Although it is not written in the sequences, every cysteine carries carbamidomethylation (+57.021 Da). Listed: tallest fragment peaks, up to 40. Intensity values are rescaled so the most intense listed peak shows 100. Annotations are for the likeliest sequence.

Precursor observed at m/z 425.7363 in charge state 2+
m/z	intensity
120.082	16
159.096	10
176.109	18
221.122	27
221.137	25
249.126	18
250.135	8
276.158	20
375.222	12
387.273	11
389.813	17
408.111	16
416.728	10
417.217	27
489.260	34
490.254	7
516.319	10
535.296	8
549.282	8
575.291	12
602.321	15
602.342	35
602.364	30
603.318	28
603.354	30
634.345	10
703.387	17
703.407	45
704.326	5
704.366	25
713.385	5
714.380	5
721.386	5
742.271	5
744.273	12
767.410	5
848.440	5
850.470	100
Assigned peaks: 276.158 = y(2)+ +EK | 375.222 = y(3)+ +V | 489.260 = y(4)+ +N | 602.342 = y(5)+ +L | 703.407 = y(6)+ +T | 249.126 = b(2)+ +FT | 704.366 = b(6)+ | 416.728 = prec-H2O++ | 417.217 = prec-NH3++ | 850.470 = prec+ | 120.082 = immonium F
Suggested sequence: FTLNVEK [high, 99%]
Formula: C39H63N9O12
Monoisotopic mass: 849.4596 Da
Explained intensity: 49%
Backbone bonds with an ion: 6 of 6
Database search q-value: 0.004

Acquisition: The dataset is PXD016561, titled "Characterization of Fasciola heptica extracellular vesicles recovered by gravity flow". Source species: Fasciola hepatica. Recorded for this sample: material: extracellular vesicles from excretory-secretory products; time: adult stage, 5 h culture; extract: gravity flow dialysis isolation. The proteins underwent trypsin digestion.